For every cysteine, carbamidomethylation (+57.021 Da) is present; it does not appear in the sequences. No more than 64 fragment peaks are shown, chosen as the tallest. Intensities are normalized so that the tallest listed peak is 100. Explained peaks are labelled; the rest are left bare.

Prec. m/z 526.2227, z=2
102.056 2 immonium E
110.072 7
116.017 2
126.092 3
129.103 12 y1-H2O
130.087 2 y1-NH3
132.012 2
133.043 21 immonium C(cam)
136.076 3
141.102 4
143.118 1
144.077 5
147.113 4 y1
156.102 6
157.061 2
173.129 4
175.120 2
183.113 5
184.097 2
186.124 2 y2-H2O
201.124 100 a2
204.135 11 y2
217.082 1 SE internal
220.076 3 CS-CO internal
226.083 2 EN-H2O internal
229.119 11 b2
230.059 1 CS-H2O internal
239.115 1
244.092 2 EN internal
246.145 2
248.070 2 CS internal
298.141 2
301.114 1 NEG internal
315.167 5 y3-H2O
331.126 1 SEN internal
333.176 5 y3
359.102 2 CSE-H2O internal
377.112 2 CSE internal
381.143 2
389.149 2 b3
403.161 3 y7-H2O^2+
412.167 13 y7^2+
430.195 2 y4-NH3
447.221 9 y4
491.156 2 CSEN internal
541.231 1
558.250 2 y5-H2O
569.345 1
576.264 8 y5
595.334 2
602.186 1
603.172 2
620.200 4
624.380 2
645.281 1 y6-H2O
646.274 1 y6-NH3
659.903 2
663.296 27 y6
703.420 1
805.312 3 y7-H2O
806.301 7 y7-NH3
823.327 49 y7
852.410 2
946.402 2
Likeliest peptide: DICSENEGK
Probability: 0.99
Next best: -
Modified residues: only the fixed ones
Chemical formula: C40H66N12O19S
Precursor mass error: +2.0 ppm
Explained intensity: 81%
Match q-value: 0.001
Protein: Hexose transporter 1 (HT1, Q7KWJ5)
Protein positions: 7-15
Measured neutral mass: 1050.431 Da

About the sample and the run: The sample analysed here came from Plasmodium falciparum 3D7. Saponin-released gametocytes lysed in Triton buffer; histones acid-extracted (0.25 M HCl), TCA-precipitated, separated by SDS-PAGE, three gel slices digested with trypsin, chymotrypsin or elastase; NanoAcquity nanoLC coupled to Q Exactive Plus Orbitrap MS/MS. Sample details: strain: 3D7; material: gametocytes; extract: acid-extracted histones, in-gel digest. Digestion of the proteins employed trypsin. Measurements were performed with Q Exactive Plus as the instrument.